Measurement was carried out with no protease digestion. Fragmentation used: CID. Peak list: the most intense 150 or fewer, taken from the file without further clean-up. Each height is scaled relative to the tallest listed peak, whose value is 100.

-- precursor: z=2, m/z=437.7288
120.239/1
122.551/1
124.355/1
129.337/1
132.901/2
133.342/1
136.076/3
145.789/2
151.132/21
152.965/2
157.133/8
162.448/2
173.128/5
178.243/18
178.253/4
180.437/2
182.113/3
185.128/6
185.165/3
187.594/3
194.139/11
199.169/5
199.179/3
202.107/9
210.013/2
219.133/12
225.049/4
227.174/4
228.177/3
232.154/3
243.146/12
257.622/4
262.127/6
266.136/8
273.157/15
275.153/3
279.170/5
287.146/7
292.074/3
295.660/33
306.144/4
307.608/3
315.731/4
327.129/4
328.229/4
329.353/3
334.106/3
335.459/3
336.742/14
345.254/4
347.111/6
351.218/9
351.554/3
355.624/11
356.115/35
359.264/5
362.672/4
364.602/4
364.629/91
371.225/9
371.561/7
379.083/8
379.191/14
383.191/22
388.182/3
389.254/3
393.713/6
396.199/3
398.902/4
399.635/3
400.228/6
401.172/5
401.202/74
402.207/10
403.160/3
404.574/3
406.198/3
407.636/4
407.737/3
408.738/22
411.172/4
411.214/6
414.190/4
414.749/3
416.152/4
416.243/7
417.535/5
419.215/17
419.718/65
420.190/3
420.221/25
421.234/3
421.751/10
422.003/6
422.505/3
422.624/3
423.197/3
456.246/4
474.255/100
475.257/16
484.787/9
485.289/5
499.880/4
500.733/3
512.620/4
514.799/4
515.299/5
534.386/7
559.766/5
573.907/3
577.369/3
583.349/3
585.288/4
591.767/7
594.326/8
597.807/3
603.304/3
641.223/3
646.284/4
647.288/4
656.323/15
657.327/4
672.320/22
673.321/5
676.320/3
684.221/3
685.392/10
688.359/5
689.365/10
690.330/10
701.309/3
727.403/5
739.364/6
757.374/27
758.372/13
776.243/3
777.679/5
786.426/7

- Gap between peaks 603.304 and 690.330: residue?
  Gap: 87.026 | Match: serine (S) | Residue mass: 87.032

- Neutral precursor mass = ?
  873.443 Da, obtained as 2 × (m/z − 1.00728).

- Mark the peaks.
  219.13 -> y2+; 474.26 -> y5+; 603.30 -> y6+; 690.33 -> y7+; 185.13 -> b2+; 401.20 -> b4+; 585.29 -> b6+; 656.32 -> b7+; 757.37 -> b8+; 456.25 -> y5-H2O+; 672.32 -> y7-H2O+; 383.19 -> b4-H2O+; 739.36 -> b8-H2O+; 157.13 -> a2+; 402.21 -> b4+ M+1; 475.26 -> y5+ M+1; 657.33 -> b7+ M+1; 673.32 -> y7-H2O+ M+1; 758.37 -> b8+ M+1

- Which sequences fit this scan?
  ALSEPSATV
Chance of being right: 99%
Close rivals: none close